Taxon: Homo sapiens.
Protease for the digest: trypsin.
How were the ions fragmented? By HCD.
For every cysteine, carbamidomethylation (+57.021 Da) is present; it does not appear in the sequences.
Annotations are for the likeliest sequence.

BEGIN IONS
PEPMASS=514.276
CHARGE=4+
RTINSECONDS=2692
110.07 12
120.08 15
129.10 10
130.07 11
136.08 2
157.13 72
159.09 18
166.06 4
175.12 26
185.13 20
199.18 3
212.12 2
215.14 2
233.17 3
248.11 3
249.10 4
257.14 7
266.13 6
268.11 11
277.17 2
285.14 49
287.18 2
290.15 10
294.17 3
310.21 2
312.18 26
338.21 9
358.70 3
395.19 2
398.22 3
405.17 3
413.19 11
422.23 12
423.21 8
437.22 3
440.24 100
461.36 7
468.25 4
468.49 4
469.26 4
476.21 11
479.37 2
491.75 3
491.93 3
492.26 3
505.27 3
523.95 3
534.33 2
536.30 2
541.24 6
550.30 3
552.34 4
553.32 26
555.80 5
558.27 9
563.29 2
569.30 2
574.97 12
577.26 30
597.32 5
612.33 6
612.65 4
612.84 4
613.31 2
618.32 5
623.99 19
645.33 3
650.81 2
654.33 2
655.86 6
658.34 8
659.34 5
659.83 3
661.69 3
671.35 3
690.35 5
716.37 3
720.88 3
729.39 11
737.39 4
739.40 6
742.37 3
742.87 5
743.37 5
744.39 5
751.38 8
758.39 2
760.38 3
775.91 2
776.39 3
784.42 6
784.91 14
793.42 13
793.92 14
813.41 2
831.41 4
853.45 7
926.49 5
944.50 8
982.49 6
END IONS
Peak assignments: y1 = 175.12, y2 = 312.18, y3 = 440.24, y4 = 553.32, y4(2+) = 277.17, y5 = 739.40, y6 = 853.45, y7 = 982.49, y7(2+) = 491.75, y8(2+) = 555.80, y10(2+) = 655.86, y11(2+) = 729.39, y12(2+) = 793.42, y13(3+) = 574.97, y14(3+) = 623.99, y14(4+) = 468.25, y15(3+) = 661.69, b2 = 185.13, b4 = 469.26, b5 = 597.32, b6 = 744.39, b7 = 831.41, b8 = 944.50, b11(2+) = 658.34, b12(2+) = 751.38, y2-H2O = 294.17, y3-H2O = 422.23, y3-NH3 = 423.21, y4-NH3 = 536.30, y12-H2O(2+) = 784.42, y12-NH3(2+) = 784.91, b7-H2O = 813.41, b8-H2O = 926.49, b12-H2O(2+) = 742.37, b12-NH3(2+) = 742.87, a2 = 157.13, internal FH-CO = 257.14, internal HQ = 266.13, internal FH = 285.14, internal LFH = 398.22, internal FHQ = 413.19, internal KENW = 558.27, Imm-H = 110.07, Imm-F = 120.08, Imm-W = 159.09, y14(4+) M+1 = 468.49, b12-NH3(2+) M+1 = 743.37, y12(2+) M+1 = 793.92
Best hit: ALFHQFSLKENWLQHR - 99%
Chemical formula: C96H140N28O23
Monoisotopic mass: 2053.0646 Da
Bonds covered: 15 of 15
Source protein: Rap guanine nucleotide exchange factor 5 (RAPGEF5, Q92565)
Location: 219-234
Species: Homo sapiens
Precursor neutral mass: 2053.075 Da
Order not fixed by the main ion series: none